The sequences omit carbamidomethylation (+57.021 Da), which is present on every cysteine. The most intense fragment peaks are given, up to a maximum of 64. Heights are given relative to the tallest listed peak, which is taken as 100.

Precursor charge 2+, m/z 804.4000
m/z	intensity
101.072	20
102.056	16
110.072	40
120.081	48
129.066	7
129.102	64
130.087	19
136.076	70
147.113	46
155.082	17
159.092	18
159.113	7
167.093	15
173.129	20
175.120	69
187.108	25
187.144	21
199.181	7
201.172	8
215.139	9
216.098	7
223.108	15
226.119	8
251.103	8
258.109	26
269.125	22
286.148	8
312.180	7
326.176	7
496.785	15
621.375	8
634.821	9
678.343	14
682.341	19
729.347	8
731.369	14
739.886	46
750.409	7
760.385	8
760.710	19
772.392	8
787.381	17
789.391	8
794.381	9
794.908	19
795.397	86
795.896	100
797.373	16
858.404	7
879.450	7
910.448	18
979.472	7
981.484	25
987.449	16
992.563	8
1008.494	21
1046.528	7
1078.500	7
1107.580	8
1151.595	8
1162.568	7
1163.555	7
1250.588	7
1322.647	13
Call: Q(deam)RSQVEEELFSVR
Confidence in the match: 99%
Theoretical neutral mass: 1606.7951 Da | Precursor mass error: -6.0 ppm | Matched intensity: 45% | Cleavages seen: 8 of 12 | Order taken from the database: S3-Q4, L9-V12
Peak identities: 101.072: immonium Q, 102.056: a1, 120.081: immonium F, 159.113: int. SV-CO, 175.120: y1, 187.108: int. SV, 216.098: int. SQ, 269.125: b2-NH3, 286.148: b2, 621.375: y5, 729.347: b6, 731.369: y12-NH3^2, 739.886: y12^2, 750.409: y6, 795.397: precursor-H2O^2, 795.896: precursor-NH3^2, 858.404: b7, 879.450: y7, 987.449: b8, 1008.494: y8, 1107.580: y9, 1322.647: y11

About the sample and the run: The sample under study is from Homo sapiens. Recorded for this sample: material: cells; extract: HLA class I bound peptides (immunoprecipitation); fraction: SCX fraction 2. Fragmentation was carried out by HCD.